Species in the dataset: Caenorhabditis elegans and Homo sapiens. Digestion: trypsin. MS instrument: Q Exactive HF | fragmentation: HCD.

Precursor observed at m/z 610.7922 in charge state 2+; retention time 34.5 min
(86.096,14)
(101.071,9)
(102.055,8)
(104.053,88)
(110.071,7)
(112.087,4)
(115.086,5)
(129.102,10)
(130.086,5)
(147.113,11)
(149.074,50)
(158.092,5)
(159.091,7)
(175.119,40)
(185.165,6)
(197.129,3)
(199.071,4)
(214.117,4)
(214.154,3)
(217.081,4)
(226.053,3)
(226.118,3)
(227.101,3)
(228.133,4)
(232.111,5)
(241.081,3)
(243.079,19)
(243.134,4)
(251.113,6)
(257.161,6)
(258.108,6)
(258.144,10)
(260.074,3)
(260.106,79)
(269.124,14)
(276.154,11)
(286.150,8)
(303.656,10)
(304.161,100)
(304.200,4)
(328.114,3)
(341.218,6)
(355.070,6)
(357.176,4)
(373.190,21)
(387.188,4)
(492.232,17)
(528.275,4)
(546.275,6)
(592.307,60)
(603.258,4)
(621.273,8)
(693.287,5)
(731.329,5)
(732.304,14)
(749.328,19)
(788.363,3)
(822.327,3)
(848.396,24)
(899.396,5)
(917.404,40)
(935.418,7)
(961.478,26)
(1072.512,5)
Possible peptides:
1. MQLVQESEEK | confident, 99%
Mods: none | Formula: C50H85N13O20S | Intensity explained: 49% | Cleavages seen: 7 of 9 | Protein: Protein PIGBOS1 (PIGBOS1, A0A0B4J2F0) | Location: 43-52 | Taxon: Homo sapiens | Observed mass: 1219.570 Da | Order taken from the database: M1-Q2, S7-E8
Labelled peaks: 86.096 (Imm-L/I), 101.071 (Imm-Q), 102.055 (Imm-E), 104.053 (Imm-M), 129.102 (y1-H2O), 130.086 (y1-NH3), 147.113 (y1), 199.071 (internal-ES-H2O), 217.081 (internal-ES), 228.133 (internal-VQ), 232.111 (a2), 243.079 (b2-NH3), 258.108 (internal-QE), 258.144 (y2-H2O), 260.106 (b2), 276.154 (y2), 341.218 (internal-QLV), 357.176 (internal-VQE), 373.190 (b3), 387.188 (y3-H2O), 492.232 (y4), 603.258 (y5-H2O), 621.273 (y5), 732.304 (y6-NH3), 749.328 (y6), 848.396 (y7), 961.478 (y8), 1072.512 (y9-NH3)